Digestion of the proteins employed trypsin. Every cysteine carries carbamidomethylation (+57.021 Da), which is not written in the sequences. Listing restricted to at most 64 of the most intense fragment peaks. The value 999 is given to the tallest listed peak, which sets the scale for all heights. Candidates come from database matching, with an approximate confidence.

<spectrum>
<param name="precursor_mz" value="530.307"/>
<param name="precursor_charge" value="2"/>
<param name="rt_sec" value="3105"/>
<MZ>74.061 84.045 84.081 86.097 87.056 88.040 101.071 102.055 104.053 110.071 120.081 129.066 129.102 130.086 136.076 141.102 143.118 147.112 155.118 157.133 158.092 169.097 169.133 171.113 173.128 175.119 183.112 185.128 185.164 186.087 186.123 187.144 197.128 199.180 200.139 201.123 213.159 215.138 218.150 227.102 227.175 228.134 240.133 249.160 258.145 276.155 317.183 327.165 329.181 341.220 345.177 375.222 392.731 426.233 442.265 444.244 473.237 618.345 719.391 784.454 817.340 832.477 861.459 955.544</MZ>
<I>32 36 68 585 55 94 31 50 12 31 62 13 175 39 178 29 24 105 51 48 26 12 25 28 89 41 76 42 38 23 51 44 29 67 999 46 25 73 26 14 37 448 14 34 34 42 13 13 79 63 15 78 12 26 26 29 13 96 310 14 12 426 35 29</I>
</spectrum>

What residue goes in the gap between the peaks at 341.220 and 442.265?
Measured gap 101.045 versus residue mass 101.048: a match to threonine (T).

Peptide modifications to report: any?
Nope.

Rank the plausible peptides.
NIITGSVVEK
Conf.: confident, 99%

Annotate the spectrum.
[(74.06, "immonium T"), (84.05, "immonium E-18"), (84.08, "immonium K-17"), (86.10, "immonium L/I"), (87.06, "a1"), (102.06, "immonium E"), (129.10, "y1-18"), (130.09, "y1-17"), (147.11, "y1"), (187.14, "internal-IT-28"), (197.13, "internal-IT-18"), (199.18, "internal-II-28"), (200.14, "a2"), (215.14, "internal-IT"), (227.18, "internal-II"), (228.13, "b2"), (258.15, "y2-18"), (276.16, "y2"), (341.22, "b3"), (345.18, "internal-TGSV"), (375.22, "y3"), (442.27, "b4"), (618.35, "y6"), (719.39, "y7"), (784.45, "b8"), (832.48, "y8")]

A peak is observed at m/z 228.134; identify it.
Peak at m/z 228.134, assigned b2: the first 2 residues (NI), charge 1+.

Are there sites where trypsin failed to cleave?
No missed cleavages.

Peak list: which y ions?
y1, y2, y3, y6, y7 and y8.